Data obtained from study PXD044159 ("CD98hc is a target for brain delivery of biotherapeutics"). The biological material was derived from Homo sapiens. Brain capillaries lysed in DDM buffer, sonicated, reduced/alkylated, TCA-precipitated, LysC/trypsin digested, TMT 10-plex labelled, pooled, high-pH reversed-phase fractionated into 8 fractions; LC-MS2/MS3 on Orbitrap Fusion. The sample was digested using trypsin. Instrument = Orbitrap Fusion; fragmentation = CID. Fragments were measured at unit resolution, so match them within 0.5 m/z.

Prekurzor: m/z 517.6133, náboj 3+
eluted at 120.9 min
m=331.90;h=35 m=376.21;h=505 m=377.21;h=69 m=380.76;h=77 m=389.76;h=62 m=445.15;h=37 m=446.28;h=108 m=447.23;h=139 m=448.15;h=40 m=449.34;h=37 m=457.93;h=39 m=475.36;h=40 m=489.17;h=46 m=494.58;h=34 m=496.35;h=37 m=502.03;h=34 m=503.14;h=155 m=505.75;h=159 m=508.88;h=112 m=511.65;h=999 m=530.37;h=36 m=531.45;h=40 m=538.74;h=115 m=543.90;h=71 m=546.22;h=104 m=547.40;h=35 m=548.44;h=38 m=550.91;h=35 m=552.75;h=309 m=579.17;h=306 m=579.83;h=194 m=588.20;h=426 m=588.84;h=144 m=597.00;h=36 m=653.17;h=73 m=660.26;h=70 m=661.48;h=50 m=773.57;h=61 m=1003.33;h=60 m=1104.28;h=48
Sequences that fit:
  FGDLLNIDDTAK(tmt) 99%
Modified residues: a TMT 6/10/11-plex tag on K12 | Chemical formula: C66[13C]4H112N15[15N]O23 | Calculated monoisotopic mass: 1549.8191 Da | Precursor error: -0.6 ppm | Explained intensity: 69% | Backbone bonds with an ion: 6 of 11 | Protein match: Sorbin and SH3 domain-containing protein 1 (SORBS1, Q9BX66) | Location: 777-788 | Species: Homo sapiens | Neutral mass: 1549.818 Da
Matched peaks:
- 376.21: y1
- 377.21: y1 13C
- 389.76: y5^2
- 446.28: y6^2
- 447.23: y2
- 448.15: y2 13C
- 503.14: y7^2
- 511.65: parent-H2O^3
- 530.37: y3-H2O
- 546.22: b5
- 547.40: b5 13C
- 548.44: y3
- 552.75: b10^2
- 579.17: b11-H2O^2
- 588.20: b11^2
- 660.26: b6
- 1003.33: b9